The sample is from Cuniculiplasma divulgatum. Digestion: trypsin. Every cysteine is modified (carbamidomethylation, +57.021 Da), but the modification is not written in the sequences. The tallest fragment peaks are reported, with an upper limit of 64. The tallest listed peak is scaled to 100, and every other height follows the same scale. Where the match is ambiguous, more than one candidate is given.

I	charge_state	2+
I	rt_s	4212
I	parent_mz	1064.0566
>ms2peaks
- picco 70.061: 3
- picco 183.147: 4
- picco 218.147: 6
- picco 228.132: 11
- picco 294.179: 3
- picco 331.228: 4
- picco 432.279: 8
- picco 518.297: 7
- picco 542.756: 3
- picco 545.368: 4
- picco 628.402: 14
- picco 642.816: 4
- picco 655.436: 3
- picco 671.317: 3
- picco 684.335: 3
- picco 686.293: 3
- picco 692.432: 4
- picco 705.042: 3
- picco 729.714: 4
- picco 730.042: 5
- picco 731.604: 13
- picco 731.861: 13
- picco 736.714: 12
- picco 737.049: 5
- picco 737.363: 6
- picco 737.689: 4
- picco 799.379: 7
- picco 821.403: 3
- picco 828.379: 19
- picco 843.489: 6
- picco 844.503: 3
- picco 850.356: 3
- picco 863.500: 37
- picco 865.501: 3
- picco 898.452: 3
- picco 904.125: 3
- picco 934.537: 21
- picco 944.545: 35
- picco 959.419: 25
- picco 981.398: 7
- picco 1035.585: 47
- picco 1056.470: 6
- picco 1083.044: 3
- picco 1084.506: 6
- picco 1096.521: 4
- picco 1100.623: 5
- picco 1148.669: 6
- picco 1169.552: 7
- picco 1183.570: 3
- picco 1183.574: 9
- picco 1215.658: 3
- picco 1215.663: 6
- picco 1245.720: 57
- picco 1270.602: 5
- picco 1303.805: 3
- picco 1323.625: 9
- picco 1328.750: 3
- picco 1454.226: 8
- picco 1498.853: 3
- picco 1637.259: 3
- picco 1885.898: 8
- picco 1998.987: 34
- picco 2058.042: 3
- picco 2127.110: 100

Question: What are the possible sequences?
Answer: QANEWGLLDGVTTNPSLIAK
Confidence in the match: 99%
Not ruled out: none

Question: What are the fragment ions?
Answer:
mz,ion
218.147,y2
331.228,y3
628.402,y6
686.293,b6
799.379,b7
843.489,y8
944.545,y9
1084.506,b10
1100.623,y11
1183.574,b11
1215.658,y12
1328.750,y13
1498.853,y15
2127.110,precursor

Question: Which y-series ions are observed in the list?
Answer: y2, y3, y6, y8, y9, y11, y12, y13 and y15.

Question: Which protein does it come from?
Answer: Probable transaldolase (CPM_0838, A0A1R4A6U0), residues 15 to 34.